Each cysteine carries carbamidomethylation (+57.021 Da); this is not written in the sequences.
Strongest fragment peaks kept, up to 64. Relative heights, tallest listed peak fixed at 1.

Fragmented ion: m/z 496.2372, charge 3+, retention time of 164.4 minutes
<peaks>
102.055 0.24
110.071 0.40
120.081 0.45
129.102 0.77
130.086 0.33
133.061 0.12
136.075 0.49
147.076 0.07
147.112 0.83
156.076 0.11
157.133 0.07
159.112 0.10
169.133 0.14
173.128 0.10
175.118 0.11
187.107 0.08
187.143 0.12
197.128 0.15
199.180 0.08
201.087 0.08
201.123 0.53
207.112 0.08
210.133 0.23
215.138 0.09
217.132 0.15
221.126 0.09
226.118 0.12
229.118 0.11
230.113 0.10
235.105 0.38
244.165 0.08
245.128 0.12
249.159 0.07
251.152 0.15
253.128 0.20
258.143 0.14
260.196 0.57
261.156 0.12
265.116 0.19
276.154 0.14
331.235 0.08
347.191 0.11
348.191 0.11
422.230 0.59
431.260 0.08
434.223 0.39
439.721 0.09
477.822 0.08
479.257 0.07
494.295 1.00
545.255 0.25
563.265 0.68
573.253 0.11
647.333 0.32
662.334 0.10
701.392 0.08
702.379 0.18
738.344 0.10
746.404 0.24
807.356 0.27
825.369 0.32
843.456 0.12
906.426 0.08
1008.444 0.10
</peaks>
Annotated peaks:
ion	m/z
y1	147.112
y2	276.154
y3	347.191
y4	434.223
y5	563.265
y6	662.334
y10	1008.444
y11++	573.253
b2	229.118
b4	479.257
b7	738.344
b8	825.369
y1-H2O	129.102
y1-NH3	130.086
y2-H2O	258.143
y5-H2O	545.255
b8-H2O	807.356
b9-H2O	906.426
a2	201.123
imm. E	102.055
imm. H	110.071
Suggested sequence: N(deam)IIHGSDSVESAEK
Confidence: 0.99
Precursor error: -3.3 ppm; Backbone bonds with an ion: 10 of 13; Species: Homo sapiens; Neutral mass: 1485.690 Da

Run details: Source species: Homo sapiens. Sample details: extract: multidrug inhibitor bead kinase enrichment; method: 2 m monolithic silica-C18 column, Q Exactive. Cleaved with trypsin. Fragmentation method: HCD.